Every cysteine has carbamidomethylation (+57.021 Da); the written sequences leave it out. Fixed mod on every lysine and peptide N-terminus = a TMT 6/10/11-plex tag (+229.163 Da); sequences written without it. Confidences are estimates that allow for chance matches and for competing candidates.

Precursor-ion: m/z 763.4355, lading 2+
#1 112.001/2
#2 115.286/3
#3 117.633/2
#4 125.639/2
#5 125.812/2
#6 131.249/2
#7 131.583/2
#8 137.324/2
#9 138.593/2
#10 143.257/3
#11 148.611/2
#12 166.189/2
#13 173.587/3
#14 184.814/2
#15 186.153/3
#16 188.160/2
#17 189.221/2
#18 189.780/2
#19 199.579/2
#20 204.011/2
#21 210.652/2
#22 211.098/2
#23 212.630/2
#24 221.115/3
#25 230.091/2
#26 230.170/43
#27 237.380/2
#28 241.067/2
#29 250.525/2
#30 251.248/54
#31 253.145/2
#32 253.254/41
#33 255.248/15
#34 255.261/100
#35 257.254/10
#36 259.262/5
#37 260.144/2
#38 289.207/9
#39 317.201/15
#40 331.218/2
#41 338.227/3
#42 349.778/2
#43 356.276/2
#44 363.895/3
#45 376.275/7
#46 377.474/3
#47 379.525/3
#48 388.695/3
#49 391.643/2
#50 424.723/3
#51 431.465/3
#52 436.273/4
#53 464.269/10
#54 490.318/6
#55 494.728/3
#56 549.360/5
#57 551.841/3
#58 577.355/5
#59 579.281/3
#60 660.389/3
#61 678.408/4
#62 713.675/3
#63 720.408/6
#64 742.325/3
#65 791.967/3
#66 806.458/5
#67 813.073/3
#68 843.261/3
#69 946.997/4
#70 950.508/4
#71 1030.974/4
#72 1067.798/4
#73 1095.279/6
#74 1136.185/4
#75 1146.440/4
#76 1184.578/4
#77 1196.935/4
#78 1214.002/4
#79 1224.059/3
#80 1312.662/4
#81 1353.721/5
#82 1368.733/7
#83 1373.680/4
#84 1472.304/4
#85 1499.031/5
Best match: SFLTQTENK, fairly high, 90%
Precursor error: +0.7 ppm | Matched intensity: 23% | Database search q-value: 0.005 | Source protein: Heparan sulfate proteoglycan 2 (Perlecan) (MGAL_10B066868, A0A8B6E7A6) | Location: 1535-1543 | Protein's organism: Mytilus galloprovincialis
Fragment assignments:
y1 376.275
y2 490.318
y4 720.408
b1 317.201
b2 464.269
b3 577.355
b4 678.408
b5 806.458
b4-H2O 660.389
a1 289.207
a2 436.273
a3 549.360
whole tag 230.170

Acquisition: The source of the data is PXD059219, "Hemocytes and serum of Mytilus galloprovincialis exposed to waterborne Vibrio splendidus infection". Source organism: Mytilus galloprovincialis. Conditions of this sample: run type: fraction series; material: hemocytes; tmt mix: 5 control and 5 Vibrio splendidus infected pools; fraction: high pH fraction 6. Cleavage enzyme: trypsin. Spectra from LTQ Orbitrap Elite.